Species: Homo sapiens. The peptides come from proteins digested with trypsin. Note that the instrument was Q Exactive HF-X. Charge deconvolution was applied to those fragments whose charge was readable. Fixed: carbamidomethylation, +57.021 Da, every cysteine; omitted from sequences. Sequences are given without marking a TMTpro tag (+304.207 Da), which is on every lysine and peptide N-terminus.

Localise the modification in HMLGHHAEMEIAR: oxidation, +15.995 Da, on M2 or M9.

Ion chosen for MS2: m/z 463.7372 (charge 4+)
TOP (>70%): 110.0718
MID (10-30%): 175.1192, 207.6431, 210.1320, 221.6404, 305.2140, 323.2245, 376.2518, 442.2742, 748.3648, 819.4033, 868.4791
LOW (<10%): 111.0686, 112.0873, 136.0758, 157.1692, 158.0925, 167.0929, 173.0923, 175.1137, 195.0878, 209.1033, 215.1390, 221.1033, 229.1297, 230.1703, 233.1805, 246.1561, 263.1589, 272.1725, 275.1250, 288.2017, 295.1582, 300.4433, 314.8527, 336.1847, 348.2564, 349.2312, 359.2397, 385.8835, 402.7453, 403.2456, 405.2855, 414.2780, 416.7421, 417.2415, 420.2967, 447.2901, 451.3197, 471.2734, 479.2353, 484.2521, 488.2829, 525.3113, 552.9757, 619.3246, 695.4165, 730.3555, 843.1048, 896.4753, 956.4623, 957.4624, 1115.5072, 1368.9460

On the basis of y5 at 619.3246, y6 at 748.3648 and y7 at 819.4033, the site that fits is M2, not M9. The modification is assigned to M2: HM[+15.9949]LGHHAEMEIAR.

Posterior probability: 99%
Annotation: imm. H at 110.0718, y1 at 175.1192, b1 at 442.2742, y7 at 819.4033, y6 at 748.3648, whole tag at 305.2140, b1(2+) at 221.6404, a5 at 868.4791, y5 at 619.3246, b5 at 896.4753, y4 at 488.2829, internal-GH-CO at 167.0929, b4-CH4SO at 695.4165, y2 at 246.1561, a1 at 414.2780, y8 at 956.4623, internal-HA at 209.1033, y3 at 359.2397, y2-NH3 at 229.1297, internal-GH at 195.0878, y1-NH3 at 158.0925, b2(2+) at 295.1582, imm. R-NH3 at 112.0873, b2-CH4SO at 525.3113, internal-HH at 275.1250, y6-H2O at 730.3555